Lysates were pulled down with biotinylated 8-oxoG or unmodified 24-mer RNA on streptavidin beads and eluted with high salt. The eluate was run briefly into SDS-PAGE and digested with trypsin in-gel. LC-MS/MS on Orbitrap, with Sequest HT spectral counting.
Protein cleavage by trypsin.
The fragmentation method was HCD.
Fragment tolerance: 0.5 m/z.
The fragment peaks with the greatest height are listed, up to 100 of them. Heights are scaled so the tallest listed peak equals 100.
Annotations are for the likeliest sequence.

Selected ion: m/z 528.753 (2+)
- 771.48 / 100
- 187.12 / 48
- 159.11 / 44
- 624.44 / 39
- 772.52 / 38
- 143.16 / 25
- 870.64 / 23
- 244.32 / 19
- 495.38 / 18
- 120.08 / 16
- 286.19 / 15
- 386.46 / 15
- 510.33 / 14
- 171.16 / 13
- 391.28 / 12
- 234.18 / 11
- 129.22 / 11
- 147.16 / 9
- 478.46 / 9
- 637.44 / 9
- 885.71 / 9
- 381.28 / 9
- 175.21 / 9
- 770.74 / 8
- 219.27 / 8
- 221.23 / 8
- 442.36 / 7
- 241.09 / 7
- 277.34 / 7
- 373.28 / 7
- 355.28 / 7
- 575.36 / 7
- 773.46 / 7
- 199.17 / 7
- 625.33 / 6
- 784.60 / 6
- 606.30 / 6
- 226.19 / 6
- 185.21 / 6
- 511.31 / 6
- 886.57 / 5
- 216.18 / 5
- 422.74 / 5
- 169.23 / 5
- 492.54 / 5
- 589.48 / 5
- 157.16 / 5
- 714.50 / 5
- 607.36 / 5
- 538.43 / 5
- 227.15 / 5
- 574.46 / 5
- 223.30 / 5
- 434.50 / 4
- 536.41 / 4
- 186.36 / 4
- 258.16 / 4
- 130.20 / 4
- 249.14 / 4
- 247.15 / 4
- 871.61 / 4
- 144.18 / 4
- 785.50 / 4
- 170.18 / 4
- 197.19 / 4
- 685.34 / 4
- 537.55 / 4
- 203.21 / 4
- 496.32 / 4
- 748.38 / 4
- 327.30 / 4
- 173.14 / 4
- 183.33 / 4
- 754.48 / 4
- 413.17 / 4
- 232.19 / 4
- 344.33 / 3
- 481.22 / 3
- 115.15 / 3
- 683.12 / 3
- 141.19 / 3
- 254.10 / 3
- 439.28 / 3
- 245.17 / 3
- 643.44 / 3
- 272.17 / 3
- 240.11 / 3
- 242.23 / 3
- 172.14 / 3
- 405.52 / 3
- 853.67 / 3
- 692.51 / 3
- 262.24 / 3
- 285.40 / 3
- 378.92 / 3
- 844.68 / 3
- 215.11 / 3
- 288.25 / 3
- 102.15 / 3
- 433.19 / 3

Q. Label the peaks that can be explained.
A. 120.08 -> imm(F), 129.22 -> y1-H2O, 147.16 -> y1, 159.11 -> a2, 187.12 -> b2, 216.18 -> y2-H2O, 234.18 -> y2, 258.16 -> a3, 286.19 -> b3, 381.28 -> y3, 386.46 -> y6++, 433.19 -> b4, 495.38 -> y4, 496.32 -> y4 iso1, 606.30 -> y5-H2O, 624.44 -> y5, 625.33 -> y5 iso1, 771.48 -> y6, 772.52 -> y6 iso1, 870.64 -> y7, 871.61 -> y7 iso1

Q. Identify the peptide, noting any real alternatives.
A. DAVFENFSK, 99%

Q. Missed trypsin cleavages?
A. No.

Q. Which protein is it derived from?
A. DNA-directed RNA polymerase subunit beta' (rpoC, Q9RVW0), residues 1023 to 1031.

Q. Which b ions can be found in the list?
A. b2, b3 and b4.